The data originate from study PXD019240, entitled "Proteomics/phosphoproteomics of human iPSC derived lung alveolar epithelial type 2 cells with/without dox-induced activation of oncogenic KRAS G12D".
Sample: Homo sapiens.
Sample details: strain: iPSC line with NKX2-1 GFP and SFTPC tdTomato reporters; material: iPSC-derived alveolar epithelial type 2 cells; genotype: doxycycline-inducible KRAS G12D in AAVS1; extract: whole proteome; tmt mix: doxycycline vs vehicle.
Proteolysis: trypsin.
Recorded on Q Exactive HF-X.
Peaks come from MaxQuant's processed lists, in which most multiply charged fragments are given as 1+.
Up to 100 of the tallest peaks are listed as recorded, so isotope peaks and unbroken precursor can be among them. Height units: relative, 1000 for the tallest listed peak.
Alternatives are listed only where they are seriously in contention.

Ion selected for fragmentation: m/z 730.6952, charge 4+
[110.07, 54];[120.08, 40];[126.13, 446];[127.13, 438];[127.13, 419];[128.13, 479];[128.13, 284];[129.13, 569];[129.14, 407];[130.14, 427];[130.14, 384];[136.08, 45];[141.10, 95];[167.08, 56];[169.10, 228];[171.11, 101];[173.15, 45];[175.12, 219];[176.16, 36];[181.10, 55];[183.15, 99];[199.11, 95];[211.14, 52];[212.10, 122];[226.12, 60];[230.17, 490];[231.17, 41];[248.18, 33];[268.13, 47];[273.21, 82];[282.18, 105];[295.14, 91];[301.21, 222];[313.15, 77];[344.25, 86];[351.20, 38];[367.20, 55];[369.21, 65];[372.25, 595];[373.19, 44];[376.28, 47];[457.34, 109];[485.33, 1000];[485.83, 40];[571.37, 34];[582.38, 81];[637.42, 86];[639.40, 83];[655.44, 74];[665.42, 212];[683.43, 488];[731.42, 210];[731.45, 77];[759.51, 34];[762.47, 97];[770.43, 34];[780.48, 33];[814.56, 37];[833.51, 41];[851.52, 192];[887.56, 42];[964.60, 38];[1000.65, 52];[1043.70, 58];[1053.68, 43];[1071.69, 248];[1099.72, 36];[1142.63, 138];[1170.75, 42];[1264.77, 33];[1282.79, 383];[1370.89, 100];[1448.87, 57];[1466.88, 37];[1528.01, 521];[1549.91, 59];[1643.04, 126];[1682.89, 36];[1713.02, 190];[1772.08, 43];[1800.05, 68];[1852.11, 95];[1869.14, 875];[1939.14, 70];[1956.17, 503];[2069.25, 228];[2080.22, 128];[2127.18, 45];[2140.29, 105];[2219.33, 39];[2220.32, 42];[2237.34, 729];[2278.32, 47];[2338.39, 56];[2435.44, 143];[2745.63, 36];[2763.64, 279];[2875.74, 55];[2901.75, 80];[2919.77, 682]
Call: [TMT6plex]-AALPTPALSPEDK[TMT6plex]AVLQNLK[TMT6plex]R (99%)
Mods: a TMT 6/10/11-plex tag on the N-terminus, a TMT 6/10/11-plex tag on K13 and a TMT 6/10/11-plex tag on K20
Calculated monoisotopic mass: 2918.7526 Da
Error: -0.3 ppm
Explained intensity: 79%
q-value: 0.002
Protein: Tyrosine-protein phosphatase non-receptor type 23 (PTPN23, Q9H3S7)
Protein positions: 538-558
Explained peaks:
  485.33 b3
  1869.14 y12
  2237.34 y16
  2919.77 p
  372.25 b2
  129.13 tag reporter
  1528.01 y9
  1956.17 y13
  230.17 intact tag
  683.43 b5
  128.13 tag reporter
  126.13 tag reporter
  127.13 tag reporter
  130.14 tag reporter
  127.13 tag reporter
  129.14 tag reporter
  130.14 tag reporter
  128.13 tag reporter
  2069.25 y14
  169.10 int(PA)
  301.21 b1
  175.12 y1
  665.42 b5-H2O
  851.52 b7
  2435.44 y18
  1643.04 y10
  457.34 a3
  2140.29 y15
  282.18 int(ALP)
  171.11 int(AV)
  183.15 int(LP-CO)
  762.47 b6-H2O
  1852.11 y12-NH3
  141.10 int(PA-CO)
  199.11 int(PT)
  344.25 a2
  273.21 a1
  582.38 b4
  655.44 a5
  1939.14 y13-NH3
  369.21 int(PALS)
  2338.39 y17
  181.10 int(PT-H2O)
  367.20 int(PTPA)
  211.14 int(LP)
  1000.65 y6
  1772.08 y11
  2220.32 y16-H2O M+1
  1170.75 y8
  887.56 y5
  833.51 b7-H2O
  231.17 intact tag M+1
  2219.33 y16-H2O
  964.60 b8
  1099.72 y7
  2745.63 b20
  770.43 int(PEDK[TMT6plex]A)
  759.51 y4
  780.48 b6